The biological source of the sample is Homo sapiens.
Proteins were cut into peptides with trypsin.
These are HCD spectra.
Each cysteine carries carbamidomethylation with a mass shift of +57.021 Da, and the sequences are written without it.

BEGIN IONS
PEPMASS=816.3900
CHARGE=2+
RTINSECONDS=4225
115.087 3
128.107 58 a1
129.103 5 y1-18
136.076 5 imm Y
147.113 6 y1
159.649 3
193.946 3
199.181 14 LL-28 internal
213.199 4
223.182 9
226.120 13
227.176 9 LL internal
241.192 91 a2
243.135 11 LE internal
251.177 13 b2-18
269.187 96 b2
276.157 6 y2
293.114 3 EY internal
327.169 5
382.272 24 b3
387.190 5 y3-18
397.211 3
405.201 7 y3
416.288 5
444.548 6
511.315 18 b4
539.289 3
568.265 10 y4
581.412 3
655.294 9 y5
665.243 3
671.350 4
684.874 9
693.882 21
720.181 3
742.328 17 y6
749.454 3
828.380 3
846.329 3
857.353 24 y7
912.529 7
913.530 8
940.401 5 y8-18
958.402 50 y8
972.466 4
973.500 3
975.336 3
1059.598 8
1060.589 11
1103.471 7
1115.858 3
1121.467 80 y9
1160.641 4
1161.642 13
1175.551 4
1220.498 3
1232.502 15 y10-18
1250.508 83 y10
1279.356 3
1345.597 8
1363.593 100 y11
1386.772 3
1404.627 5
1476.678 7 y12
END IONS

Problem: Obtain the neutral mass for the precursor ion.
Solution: Taking the proton mass 1.00728 off the m/z and then multiplying by 2 gives 1630.765 Da.

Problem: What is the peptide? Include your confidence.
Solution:
* (+42.01)-LLLEYTDSSYEEK (99%)

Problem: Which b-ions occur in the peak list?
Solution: b2, b3 and b4.

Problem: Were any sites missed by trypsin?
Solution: Zero.

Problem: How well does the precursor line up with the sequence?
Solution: Calculated m/z 816.3880 implies an error of +2.5 ppm.